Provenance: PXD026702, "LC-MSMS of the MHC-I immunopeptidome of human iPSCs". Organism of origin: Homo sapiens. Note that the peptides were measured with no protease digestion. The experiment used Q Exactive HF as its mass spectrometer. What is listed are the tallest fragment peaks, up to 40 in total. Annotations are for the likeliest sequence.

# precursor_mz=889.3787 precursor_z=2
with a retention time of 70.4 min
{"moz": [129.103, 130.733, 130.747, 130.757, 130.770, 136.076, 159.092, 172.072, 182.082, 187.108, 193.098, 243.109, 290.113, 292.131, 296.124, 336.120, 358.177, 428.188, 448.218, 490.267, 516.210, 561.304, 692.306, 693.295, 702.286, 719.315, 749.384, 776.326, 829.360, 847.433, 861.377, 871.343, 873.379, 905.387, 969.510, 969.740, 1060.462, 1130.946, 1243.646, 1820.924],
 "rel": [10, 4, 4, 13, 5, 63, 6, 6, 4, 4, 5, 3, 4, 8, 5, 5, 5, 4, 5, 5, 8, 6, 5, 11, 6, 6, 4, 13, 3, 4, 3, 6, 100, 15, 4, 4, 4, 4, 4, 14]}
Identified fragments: 136.076 (imm(Y)) | 159.092 (imm(W)) | 172.072 (int. GN) | 182.082 (y1) | 243.109 (int. QN) | 292.131 (b2) | 296.124 (y2) | 336.120 (y3-NH3) | 358.177 (int. PPY) | 428.188 (int. QNQG) | 516.210 (y4) | 692.306 (int. PPYYGN) | 702.286 (b6-NH3) | 719.315 (b6) | 776.326 (y6) | 873.379 (y7) | 905.387 (b7)
Proposed sequence: YQNQGQWPPYYGNY
Conf.: fairly confident, 90%
PTMs: none
Theoretical neutral mass: 1776.7532 Da
Observed mass: 1776.743 Da
Order not shown by the fragments: Y1-Q2, N3-Q6, P9-Y10, Y11-G12